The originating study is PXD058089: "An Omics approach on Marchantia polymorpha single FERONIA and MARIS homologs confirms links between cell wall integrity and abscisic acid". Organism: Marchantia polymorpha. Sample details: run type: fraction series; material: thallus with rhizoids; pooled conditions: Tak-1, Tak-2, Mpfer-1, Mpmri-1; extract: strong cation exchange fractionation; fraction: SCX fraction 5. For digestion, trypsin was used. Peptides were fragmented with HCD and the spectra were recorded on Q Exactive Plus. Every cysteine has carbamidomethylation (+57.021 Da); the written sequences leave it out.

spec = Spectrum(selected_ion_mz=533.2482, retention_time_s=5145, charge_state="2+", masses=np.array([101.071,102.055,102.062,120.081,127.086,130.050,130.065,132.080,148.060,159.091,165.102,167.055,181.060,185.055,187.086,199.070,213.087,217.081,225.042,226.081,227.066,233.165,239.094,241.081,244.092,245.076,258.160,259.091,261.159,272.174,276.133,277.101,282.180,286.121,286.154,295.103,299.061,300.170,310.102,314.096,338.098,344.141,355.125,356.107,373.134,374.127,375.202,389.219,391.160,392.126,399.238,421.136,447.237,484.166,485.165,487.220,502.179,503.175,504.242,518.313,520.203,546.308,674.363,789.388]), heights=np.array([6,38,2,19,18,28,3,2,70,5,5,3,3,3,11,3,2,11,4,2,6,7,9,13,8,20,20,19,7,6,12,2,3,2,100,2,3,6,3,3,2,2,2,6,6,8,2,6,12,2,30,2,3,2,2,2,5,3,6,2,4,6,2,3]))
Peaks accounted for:
- imm Q, 101.071
- imm E, 102.055
- imm F, 120.081
- y1-H2O, 130.050
- y1, 148.060
- imm W, 159.091
- int DE-CO, 217.081
- int DE-H2O, 227.066
- int IF-CO, 233.165
- int QD, 244.092
- int DE, 245.076
- a2, 258.160
- y2-H2O, 259.091
- int IF, 261.159
- int WI-CO, 272.174
- int FQ, 276.133
- y2, 277.101
- b2, 286.154
- int WI, 300.170
- int QDE-H2O, 355.125
- int QDE, 373.134
- int IFQ, 389.219
- int FQD, 391.160
- y3, 392.126
- b3, 399.238
- int WIF, 447.237
- y4-H2O, 502.179
- int IFQD, 504.242
- a4, 518.313
- int FQDE, 520.203
- b4, 546.308
- b5, 674.363
- b6, 789.388
Matches:
1) VWIFQDEE 0.99
Modified residues: none
Formula: C50H68N10O16
Precursor mass error: +0.3 ppm
Matched intensity: 79%
Bond coverage: 6 of 7
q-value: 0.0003
Source protein: Small ribosomal subunit protein uS3c (rps3, P06356)
Location: 210-217
Organism: Marchantia polymorpha
Order taken from the database: V1-W2